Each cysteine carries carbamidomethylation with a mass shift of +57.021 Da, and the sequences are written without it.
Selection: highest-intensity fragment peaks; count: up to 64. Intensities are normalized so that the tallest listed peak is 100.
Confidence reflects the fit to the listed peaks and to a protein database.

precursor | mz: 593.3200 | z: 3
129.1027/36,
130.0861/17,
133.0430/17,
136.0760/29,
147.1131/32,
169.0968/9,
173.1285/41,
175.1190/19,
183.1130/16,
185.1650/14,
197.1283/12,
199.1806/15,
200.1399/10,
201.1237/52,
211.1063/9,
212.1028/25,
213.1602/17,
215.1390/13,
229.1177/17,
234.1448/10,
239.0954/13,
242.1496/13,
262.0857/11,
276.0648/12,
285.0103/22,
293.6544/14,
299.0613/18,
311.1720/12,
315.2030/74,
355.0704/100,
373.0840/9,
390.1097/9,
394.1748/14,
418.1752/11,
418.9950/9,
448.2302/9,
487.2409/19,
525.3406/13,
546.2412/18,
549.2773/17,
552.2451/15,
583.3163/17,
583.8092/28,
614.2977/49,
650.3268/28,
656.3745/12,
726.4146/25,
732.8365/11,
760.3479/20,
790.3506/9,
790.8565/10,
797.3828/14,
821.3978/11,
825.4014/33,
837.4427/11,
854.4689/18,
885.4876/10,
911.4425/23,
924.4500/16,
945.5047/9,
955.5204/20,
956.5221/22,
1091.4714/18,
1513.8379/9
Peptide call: KECPVPNVQNSPIPAK (0.99)
Calculated monoisotopic mass: 1776.9193 Da | Precursor mass error: +10.6 ppm | Bonds covered: 7 of 15 | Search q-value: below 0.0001 | Source protein: AP2-associated protein kinase 1 (Aak1, Q3UHJ0) | Protein's organism: Mus musculus | Observed mass: 1776.938 Da | Order not shown by the fragments: K1-C3, P4-V5, P6-V8, N10-S11, P12-I13, P14-A15
Matched peaks: y1+ 147.1131, y3+ 315.2030, y5+ 525.3406, y7+ 726.4146, y8+ 854.4689, b3+ 418.1752, b5+ 614.2977, y1-H2O+ 129.1027, y1-NH3+ 130.0861, y2-H2O+ 200.1399, y2-NH3+ 201.1237, y8-NH3+ 837.4427, internal VPN 311.1720, immonium C(cam) 133.0430
Likely also present: CDNFTTSWR (2+, m/z 593.76): y1+ 175.1190, b2+ 276.0648, b3+ 390.1097, y3+ 448.2302, y4+ 549.2773, y5+ 650.3268, y7+ 911.4425

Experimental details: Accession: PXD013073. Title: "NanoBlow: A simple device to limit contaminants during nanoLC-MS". The sample originates from Mus musculus. Sample details: material: brain tryptic digest; dose: 100 ng peptide injected. Protease for the digest: trypsin. Note that the data were acquired on Q Exactive with HCD fragmentation.